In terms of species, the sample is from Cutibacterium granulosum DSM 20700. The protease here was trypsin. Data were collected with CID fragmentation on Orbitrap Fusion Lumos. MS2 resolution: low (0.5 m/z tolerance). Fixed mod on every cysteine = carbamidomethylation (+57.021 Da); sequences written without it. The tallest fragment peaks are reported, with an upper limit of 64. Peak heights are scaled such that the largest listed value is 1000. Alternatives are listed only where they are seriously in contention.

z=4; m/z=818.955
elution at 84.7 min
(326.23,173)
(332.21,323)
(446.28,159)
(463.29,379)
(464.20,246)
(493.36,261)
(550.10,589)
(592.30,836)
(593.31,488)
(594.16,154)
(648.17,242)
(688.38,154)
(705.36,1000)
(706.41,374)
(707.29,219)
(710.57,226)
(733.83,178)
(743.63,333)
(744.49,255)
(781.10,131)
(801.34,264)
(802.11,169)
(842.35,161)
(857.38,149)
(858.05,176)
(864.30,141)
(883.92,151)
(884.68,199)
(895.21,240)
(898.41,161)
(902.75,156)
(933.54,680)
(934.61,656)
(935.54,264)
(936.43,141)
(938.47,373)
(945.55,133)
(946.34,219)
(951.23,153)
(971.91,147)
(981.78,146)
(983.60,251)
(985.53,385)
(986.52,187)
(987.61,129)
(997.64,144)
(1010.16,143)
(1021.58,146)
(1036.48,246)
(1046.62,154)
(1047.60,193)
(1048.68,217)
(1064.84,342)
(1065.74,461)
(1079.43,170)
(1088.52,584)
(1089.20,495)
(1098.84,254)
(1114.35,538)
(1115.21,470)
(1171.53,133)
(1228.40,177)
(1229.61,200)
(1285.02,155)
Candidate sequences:
1) LHAIPVLLQLPVGAEDKFEGVIDLIEMNAK (confidence 0.99)
Modifications: none
Elemental formula: C150H246N36O43S
Bond coverage: 11 of 29
Measured neutral mass: 3271.791 Da
Stretches of unproven order: L1-Q9, P11-F18, E19-G20, N28-K30
Fragment assignments:
- y3, 332.21
- y4, 463.29
- y5, 592.30
- y6, 705.36
- y8, 933.54
- y9, 1046.62
- y20 2+, 1088.52
- b9, 985.53
- b9 2+, 493.36
- b10, 1098.84
- b10 2+, 550.10
- b18 2+, 971.91
- b20 2+, 1064.84
- b21 2+, 1114.35
- b22 3+, 781.10
- b23 2+, 1228.40
- b24 2+, 1285.02
- y6-NH3, 688.38
- b12 2+ or b18 3+, 648.17
- y6 13C, 706.41
- b9 13C, 986.52